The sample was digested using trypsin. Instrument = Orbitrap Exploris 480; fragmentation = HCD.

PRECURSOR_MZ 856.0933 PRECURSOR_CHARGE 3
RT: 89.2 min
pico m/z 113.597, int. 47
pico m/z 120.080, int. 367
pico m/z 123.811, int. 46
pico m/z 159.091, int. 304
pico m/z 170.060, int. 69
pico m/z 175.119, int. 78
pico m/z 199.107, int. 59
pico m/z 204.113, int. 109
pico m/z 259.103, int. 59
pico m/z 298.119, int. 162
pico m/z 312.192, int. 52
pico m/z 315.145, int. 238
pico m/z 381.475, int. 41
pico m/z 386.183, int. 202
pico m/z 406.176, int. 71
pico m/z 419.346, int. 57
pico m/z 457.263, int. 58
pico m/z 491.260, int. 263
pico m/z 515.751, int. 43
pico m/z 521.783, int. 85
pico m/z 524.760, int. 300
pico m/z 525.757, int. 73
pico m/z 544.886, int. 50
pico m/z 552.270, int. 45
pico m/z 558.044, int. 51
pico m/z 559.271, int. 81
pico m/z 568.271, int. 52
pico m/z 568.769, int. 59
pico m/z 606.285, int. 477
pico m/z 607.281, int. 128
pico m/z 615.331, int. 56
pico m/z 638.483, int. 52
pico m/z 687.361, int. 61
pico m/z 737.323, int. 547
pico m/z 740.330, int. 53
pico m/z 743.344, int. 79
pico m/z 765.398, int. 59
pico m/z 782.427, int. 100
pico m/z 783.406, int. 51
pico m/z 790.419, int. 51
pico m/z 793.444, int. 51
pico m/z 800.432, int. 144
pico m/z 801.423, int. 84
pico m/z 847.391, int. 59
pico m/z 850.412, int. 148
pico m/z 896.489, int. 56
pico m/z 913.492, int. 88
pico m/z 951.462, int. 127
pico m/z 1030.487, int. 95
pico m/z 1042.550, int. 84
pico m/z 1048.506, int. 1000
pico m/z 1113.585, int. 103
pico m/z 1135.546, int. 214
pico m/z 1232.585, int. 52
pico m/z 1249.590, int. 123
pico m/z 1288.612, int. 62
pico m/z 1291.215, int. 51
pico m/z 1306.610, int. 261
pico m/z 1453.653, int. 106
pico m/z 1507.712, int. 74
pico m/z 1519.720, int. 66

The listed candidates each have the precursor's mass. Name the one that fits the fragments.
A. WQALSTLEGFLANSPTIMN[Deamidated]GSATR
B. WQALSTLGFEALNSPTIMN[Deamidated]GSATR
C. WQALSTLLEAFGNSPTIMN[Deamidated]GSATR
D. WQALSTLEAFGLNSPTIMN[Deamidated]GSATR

Candidate C, WQALSTLLEAFGNSPTIMN[Deamidated]GSATR. Matched b and y ions stand at 14 for A, 14 for B, 18 for C and 14 for D.

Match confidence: high
Fragment matches:
120.080 imm F
159.091 imm W
175.119 y(1)
199.107 internal PT
259.103 internal GNS
298.119 b(2)-NH3
312.192 internal PTI
315.145 b(2)
386.183 b(3)
491.260 y(5)
515.751 y(10)-H2O++
524.760 y(10)++
559.271 y(11)-H2O++
568.271 y(11)++
568.769 y(11)++ M+1
606.285 y(6)
737.323 y(7)
782.427 b(7)-H2O
783.406 b(7)-NH3
800.432 b(7)
850.412 y(8)
896.489 b(8)-NH3
951.462 y(9)
1030.487 y(10)-H2O
1042.550 b(9)
1048.506 y(10)
1113.585 b(10)
1135.546 y(11)
1249.590 y(12)
1288.612 y(13)-H2O
1306.610 y(13)
1453.653 y(14)
1507.712 y(15)-NH3